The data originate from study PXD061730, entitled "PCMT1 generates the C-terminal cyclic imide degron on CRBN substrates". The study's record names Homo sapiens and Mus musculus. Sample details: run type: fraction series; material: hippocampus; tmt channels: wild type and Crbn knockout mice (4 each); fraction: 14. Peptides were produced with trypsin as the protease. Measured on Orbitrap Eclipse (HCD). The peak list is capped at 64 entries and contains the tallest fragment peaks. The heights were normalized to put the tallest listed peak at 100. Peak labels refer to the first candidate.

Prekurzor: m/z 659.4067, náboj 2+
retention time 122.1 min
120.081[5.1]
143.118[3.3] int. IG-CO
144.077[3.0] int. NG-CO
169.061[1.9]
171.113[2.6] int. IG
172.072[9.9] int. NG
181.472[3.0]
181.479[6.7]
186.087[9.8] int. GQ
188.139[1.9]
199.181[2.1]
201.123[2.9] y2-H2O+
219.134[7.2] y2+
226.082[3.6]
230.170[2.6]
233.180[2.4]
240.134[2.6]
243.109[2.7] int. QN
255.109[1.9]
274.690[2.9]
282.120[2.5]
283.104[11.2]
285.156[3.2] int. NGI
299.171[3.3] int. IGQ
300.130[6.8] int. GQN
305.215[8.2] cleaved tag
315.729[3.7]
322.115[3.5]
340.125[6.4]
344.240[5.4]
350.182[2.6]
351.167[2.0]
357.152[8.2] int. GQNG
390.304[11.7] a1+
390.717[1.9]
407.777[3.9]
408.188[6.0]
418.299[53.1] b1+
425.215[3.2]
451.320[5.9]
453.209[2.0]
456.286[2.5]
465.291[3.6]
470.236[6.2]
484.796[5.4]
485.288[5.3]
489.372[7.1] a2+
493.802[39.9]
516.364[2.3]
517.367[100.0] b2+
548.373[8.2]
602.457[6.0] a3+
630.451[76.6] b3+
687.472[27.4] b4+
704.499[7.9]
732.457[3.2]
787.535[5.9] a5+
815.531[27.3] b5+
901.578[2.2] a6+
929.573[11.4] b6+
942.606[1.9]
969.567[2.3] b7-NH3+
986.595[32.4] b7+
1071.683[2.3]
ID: [TMTpro]-LVIGQNGILS
Est. probability: 99%
Molecular formula: C53[13C]7H105N13[15N]2O17
Error: +0.0 ppm
Matched intensity: 70%
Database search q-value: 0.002
Cleavage: one end was not made by the enzyme